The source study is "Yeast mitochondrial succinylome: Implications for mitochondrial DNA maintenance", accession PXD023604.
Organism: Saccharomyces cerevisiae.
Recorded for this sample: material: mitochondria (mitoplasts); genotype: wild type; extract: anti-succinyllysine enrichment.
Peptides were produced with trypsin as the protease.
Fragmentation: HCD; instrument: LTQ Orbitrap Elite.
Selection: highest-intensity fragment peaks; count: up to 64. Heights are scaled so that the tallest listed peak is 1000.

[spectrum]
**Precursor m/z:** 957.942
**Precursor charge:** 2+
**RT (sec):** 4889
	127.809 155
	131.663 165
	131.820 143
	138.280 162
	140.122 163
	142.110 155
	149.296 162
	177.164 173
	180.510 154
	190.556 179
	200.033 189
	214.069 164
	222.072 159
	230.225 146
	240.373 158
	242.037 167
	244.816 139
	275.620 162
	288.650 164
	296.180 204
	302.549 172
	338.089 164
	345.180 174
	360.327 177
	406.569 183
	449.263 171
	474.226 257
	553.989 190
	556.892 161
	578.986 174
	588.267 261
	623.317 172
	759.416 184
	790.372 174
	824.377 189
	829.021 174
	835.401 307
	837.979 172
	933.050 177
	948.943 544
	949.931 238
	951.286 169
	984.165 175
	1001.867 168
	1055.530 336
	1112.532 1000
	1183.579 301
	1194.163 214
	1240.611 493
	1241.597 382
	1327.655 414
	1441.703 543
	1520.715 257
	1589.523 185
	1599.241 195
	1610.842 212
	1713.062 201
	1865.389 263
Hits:
  STGVENSGAGPTSFKTM[Oxidation]K[Succinyl]	possible
  STGVENSGAGPTSFK[Succinyl]TM[Oxidation]K	unlikely
Protein match: Rotenone-insensitive NADH-ubiquinone oxidoreductase, mitochondrial (NDI1, P32340) | Protein's organism: Saccharomyces cerevisiae | Observed mass: 1913.869 Da
Fragment annotation for the first candidate: b4 at 345.180, b5 at 474.226, b6 at 588.267, y4 at 623.317, y15²⁺ at 835.401, parent-H2O²⁺ at 948.943, y8 at 1055.530, y9 at 1112.532, y10 at 1183.579, y11 at 1240.611, y12 at 1327.655, y13 at 1441.703